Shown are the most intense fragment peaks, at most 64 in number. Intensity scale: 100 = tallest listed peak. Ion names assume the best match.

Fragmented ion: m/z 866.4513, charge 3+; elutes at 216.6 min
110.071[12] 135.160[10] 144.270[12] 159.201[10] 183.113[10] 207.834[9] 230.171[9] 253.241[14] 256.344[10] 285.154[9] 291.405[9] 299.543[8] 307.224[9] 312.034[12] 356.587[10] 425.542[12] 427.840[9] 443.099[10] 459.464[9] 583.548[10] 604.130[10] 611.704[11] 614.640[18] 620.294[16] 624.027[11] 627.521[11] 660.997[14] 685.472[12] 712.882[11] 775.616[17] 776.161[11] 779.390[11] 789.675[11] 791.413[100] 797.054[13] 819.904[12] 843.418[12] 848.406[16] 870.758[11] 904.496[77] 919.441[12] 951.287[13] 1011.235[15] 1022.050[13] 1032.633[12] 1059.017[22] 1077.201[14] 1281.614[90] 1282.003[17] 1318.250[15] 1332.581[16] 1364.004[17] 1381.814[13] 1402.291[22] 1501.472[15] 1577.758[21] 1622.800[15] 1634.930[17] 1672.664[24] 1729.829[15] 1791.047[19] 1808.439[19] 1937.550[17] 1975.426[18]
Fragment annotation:
110.071 imm H
230.171 tag ion
620.294 y4
791.413 b5
848.406 y6
904.496 b6
919.441 y7
1281.614 y11
Rank 1: [+229.1629]-VAFEDILAEVPGAHAIDC[+57.0215]VWR (good, 90%)
Mods: a TMT 6/10/11-plex tag on the N-terminus and carbamidomethylation on C18
Elemental formula: C115[13C]4H182N29[15N]O33S
Calculated mass: 2596.3311 Da
Precursor mass error: +0.4 ppm
From protein: Caveolin (MGAL_10B067227, A0A8B6EZY1)
Residues: 30-50
Organism: Mytilus galloprovincialis
Order not fixed by the main ion series: V1-D5, L7-V10, P11-H14, I16-D17, C18-R21

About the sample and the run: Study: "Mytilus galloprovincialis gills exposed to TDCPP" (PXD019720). Organism of origin: Mytilus galloprovincialis. The sample: run type: fraction series; material: gills; mixed conditions: control, solvent control (acetone) and TDCPP 10 µg/L at 7 and 28 days; extract: high pH reversed-phase peptide fraction; fraction: fraction 5. Peptides were generated by digestion with trypsin. Source instrument: LTQ Orbitrap Elite.